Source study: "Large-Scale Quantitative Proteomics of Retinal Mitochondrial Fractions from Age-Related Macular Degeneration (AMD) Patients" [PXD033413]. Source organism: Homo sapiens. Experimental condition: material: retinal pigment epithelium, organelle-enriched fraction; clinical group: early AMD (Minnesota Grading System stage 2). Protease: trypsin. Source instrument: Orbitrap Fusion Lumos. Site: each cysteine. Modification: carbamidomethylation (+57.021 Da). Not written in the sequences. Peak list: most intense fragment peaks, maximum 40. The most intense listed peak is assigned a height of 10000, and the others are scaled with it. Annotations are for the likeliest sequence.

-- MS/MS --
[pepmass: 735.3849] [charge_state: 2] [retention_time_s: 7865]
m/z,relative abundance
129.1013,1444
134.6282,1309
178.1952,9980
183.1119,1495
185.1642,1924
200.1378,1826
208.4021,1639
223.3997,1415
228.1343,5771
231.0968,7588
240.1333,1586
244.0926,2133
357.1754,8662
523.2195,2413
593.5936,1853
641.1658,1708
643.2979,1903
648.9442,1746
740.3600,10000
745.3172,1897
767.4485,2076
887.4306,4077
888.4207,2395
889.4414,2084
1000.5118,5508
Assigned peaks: y5+ (643.2979); y6+ (740.3600); y7+ (887.4306); y8+ (1000.5118); b2+ (228.1343); b3+ (357.1754); y1-H2O+ (129.1013); a2+ (200.1378); NE internal (244.0926); PFYD internal (523.2195)
Interpretation: LNEILFPFYDAK
Conf.: high
Alternative assignments: none
Error: -3.4 ppm; Share of listed intensity explained: 52%; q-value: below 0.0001; Source protein: 1-phosphatidylinositol 4,5-bisphosphate phosphodiesterase beta-4 (PLCB4, Q15147); Residues: 255-266